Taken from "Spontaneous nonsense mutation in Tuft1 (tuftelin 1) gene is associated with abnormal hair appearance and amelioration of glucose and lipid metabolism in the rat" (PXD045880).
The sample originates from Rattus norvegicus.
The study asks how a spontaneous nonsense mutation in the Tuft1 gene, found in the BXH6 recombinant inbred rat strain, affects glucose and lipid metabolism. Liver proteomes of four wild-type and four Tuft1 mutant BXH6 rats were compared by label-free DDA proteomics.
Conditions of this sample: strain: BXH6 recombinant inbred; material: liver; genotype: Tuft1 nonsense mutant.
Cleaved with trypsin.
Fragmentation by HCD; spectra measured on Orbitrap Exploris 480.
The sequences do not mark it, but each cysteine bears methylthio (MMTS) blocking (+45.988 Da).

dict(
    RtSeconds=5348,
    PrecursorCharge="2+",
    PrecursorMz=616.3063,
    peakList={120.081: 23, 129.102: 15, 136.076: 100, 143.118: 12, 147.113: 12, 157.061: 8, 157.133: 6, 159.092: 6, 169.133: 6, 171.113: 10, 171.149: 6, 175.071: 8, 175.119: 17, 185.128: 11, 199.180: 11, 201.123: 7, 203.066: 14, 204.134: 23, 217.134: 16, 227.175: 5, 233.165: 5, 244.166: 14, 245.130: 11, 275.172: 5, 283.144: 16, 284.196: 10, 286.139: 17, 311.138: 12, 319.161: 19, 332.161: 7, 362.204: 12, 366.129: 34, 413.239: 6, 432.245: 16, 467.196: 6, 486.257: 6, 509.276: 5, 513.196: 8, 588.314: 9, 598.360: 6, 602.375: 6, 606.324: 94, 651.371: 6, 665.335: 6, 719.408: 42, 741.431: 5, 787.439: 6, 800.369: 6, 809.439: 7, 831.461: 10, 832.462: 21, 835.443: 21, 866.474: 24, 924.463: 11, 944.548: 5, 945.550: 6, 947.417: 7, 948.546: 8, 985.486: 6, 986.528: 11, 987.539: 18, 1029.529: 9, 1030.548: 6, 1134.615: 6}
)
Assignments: 147.11 = y1+ +K | 204.13 = y2+ +G | 275.17 = y3+ +A | 362.20 = y4+ +S | 509.28 = y5+ +F | 606.32 = y6+ +P | 719.41 = y7+ +L | 866.47 = y8+ +F | 1029.53 = y9+ +Y | 203.07 = b2+ +SD | 366.13 = b3+ +Y | 513.20 = b4+ +F | 129.10 = y1-H2O+ | 588.31 = y6-H2O+ | 175.07 = a2+ | 217.13 = internal PF-CO | 245.13 = internal PF | 283.14 = internal YF-CO | 311.14 = internal YF | 332.16 = internal PFS | 120.08 = imm(F) | 136.08 = imm(Y)
First choice: SDYFLPFSAGK [toss-up]; SDYFIPFSAGK [toss-up]
Measured neutral mass: 1230.598 Da